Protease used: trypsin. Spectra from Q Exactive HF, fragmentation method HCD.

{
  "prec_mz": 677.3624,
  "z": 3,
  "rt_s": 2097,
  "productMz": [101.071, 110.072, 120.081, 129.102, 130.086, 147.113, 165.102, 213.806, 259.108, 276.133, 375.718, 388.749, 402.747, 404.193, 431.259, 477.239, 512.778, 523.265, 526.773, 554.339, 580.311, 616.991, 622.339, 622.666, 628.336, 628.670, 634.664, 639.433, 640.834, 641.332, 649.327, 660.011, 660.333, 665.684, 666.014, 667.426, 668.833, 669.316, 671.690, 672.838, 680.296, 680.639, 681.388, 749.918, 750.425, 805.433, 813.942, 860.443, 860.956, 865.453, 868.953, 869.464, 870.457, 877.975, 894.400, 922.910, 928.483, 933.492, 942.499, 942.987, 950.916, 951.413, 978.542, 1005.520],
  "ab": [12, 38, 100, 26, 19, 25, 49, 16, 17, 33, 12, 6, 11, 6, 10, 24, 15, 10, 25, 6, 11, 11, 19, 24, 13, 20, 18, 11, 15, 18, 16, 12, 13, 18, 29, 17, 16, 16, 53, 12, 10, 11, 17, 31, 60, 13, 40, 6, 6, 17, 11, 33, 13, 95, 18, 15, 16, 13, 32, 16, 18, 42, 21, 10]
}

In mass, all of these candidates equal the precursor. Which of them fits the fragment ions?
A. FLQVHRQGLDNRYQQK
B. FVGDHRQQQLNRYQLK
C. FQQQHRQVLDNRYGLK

Chosen: C (FQQQHRQVLDNRYGLK).

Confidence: firm
Assigned peaks: immonium Q at 101.071, immonium H at 110.072, immonium F at 120.081, y(1)-H2O+ at 129.102, y(1)-NH3+ at 130.086, y(1)+ at 147.113, b(2)-NH3+ at 259.108, b(2)+ at 276.133, y(6)++ at 375.718, b(3)+ at 404.193, b(7)++ at 477.239, b(8)++ at 526.773, y(15)+++ at 628.336, y(15)+++ 13C at 628.670, b(10)++ at 640.834, b(10)++ 13C at 641.332, b(5)+ at 669.316, precursor-NH3+++ at 671.690, y(11)++ at 681.388, y(12)++ at 749.918, y(6)+ at 750.425, y(13)-NH3++ at 805.433, y(13)++ at 813.942, y(7)+ at 865.453, y(14)-NH3++ at 869.464, y(14)++ at 877.975, b(15)-H2O++ at 933.492, y(8)+ at 978.542